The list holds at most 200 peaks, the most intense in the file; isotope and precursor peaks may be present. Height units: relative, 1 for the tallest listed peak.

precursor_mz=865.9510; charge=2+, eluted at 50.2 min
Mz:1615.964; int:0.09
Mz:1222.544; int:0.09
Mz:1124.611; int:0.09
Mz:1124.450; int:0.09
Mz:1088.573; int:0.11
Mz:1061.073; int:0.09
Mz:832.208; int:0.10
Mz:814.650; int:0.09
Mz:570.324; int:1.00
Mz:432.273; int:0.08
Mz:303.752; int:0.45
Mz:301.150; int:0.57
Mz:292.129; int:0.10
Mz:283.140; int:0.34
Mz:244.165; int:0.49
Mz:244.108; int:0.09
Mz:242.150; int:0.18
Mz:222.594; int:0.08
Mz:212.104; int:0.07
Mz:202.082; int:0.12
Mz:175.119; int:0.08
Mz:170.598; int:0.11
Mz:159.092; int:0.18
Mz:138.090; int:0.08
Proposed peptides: no peptide assigned
Neutral mass: 1729.887 Da

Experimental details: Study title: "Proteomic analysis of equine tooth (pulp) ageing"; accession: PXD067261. Sample: Equus caballus. The sample: material: dental pulp of cheek tooth; extract: guanidine hydrochloride extract. The peptides result from digestion with trypsin. Measurements were performed with Q Exactive HF as the instrument.